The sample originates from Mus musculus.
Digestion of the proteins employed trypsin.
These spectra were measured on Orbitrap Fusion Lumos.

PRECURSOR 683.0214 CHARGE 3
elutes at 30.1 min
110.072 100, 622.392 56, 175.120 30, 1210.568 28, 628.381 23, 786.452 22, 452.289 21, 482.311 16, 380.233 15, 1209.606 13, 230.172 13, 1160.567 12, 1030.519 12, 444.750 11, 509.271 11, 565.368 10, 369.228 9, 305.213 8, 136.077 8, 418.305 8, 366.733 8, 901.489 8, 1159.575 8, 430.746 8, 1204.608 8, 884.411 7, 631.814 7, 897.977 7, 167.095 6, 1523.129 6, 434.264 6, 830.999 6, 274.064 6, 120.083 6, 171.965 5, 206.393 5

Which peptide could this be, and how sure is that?
(+304.21)-FIGHEEEDSAPTGVVR (confidence 0.99)

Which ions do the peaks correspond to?
y1 (175.120); y6 (628.381); y8 (786.452); y9 (901.489); y10 (1030.519); y11 (1159.575); b1 (452.289); b2 (565.368); b3 (622.392); b4(2+) (380.233); b5(2+) (444.750); b6(2+) (509.271); Imm-H (110.072); Imm-F (120.083)

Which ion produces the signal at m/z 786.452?
The annotation at m/z 786.452 is y8, which stands for the last 8 residues (SAPTGVVR), charge 1+.